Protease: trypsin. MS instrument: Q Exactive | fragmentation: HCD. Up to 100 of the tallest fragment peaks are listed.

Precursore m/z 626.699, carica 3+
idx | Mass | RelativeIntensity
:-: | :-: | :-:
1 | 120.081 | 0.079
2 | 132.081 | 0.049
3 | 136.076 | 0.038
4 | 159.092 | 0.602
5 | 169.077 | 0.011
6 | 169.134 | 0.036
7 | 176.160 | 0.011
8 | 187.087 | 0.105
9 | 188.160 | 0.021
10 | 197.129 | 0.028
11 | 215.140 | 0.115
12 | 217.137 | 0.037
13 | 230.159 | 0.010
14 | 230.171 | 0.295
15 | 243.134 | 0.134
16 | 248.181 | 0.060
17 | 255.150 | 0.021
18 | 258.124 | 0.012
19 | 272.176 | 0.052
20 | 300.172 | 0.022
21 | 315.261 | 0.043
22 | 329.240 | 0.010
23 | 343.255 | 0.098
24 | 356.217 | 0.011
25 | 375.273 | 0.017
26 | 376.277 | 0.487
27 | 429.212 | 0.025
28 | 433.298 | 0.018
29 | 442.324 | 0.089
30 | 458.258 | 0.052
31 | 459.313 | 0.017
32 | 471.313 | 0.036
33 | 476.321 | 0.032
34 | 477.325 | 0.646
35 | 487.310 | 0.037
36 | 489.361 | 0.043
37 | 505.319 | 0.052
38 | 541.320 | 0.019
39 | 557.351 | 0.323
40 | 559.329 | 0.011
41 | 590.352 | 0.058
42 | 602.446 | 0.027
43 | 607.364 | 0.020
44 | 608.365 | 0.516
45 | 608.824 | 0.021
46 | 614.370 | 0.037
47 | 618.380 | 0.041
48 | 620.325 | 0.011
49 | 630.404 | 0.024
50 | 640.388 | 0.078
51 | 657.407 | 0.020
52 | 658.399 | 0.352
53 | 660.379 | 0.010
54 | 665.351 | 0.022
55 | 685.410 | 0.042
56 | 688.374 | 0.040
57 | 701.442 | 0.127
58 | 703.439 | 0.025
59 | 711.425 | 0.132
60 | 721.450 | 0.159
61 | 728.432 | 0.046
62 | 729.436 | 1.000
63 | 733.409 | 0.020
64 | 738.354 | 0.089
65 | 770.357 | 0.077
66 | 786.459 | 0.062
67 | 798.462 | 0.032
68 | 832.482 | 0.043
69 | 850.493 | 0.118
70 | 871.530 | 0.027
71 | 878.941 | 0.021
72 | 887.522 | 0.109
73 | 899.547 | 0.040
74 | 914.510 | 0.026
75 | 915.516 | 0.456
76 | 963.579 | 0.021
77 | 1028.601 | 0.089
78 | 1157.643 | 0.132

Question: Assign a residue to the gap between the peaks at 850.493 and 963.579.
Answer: A residue mass of 113.084, that of leucine or isoleucine (L/I), matches the observed gap of 113.086.

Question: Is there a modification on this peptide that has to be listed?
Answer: Yes. Present: a TMT 6/10/11-plex tag on the N-terminus and a TMT 6/10/11-plex tag on K12.

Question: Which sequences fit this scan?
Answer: [+229.1629]-LVDTAWLEIMTK[+229.1629] (confidence 99%)

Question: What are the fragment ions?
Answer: 159.092: imm W, 215.140: LE-CO internal, 230.159: y(2)-H2O^2, 230.171: intact tag, 243.134: LE internal, 258.124: AW internal, 272.176: WL-CO internal, 300.172: WL internal, 315.261: a(1), 343.255: b(1), 356.217: LEI internal, 376.277: y(1), 429.212: WLE internal, 442.324: b(2), 459.313: y(2)-H2O, 477.325: y(2), 557.351: b(3), 590.352: y(3)-H2O, 608.365: y(3), 630.404: a(4), 640.388: b(4)-H2O, 658.399: b(4), 701.442: a(5), 703.439: y(4)-H2O, 711.425: b(5)-H2O, 721.450: y(4), 729.436: b(5), 832.482: y(5)-H2O, 850.493: y(5), 887.522: a(6), 915.516: b(6), 963.579: y(6), 1028.601: b(7), 1157.643: b(8)

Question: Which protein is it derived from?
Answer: Tyrosine-protein kinase BAZ1B (BAZ1B, Q9UIG0), residues 102 to 113.

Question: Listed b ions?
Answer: b1, b2, b3, b4, b5, b6, b7 and b8.